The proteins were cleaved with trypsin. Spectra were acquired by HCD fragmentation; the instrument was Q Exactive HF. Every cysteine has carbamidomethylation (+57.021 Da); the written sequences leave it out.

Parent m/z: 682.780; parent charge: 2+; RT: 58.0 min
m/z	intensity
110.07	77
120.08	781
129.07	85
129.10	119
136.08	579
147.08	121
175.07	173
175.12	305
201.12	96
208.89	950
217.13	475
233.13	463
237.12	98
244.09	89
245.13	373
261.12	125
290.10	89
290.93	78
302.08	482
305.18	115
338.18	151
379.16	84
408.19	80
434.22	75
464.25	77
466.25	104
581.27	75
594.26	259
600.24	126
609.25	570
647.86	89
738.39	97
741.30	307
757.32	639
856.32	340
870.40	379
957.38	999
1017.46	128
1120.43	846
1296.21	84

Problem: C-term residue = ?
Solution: Arginine, written R.

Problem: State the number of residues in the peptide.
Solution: Residue count: 11.

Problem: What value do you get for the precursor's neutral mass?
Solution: The value is 1363.545 Da, the product of (m/z − 1.00728) and 2.

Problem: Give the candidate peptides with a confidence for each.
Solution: FPYTDCDAYGR
Probability correct: 0.99
Runners-up: nothing close

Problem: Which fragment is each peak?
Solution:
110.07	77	?
120.08	781	Imm-F
129.07	85	?
129.10	119	?
136.08	579	Imm-Y
147.08	121	?
175.07	173	?
175.12	305	y1
201.12	96	?
208.89	950	?
217.13	475	a2
233.13	463	int. PY-CO
237.12	98	?
244.09	89	?
245.13	373	b2
261.12	125	int. PY
290.10	89	?
290.93	78	?
302.08	482	?
305.18	115	?
338.18	151	?
379.16	84	?
408.19	80	b3
434.22	75	?
464.25	77	?
466.25	104	y4
581.27	75	y5
594.26	259	?
600.24	126	y10-H2O^2
609.25	570	y10^2
647.86	89	?
738.39	97	?
741.30	307	y6
757.32	639	?
856.32	340	y7
870.40	379	?
957.38	999	y8
1017.46	128	?
1120.43	846	y9
1296.21	84	?
Probable co-eluting peptide: SSDGFLYCEGTK (2+), giving b2 = 175.07; b3 = 290.10; y3 = 305.18; y5 = 594.26; y6 = 757.32; y7 = 870.40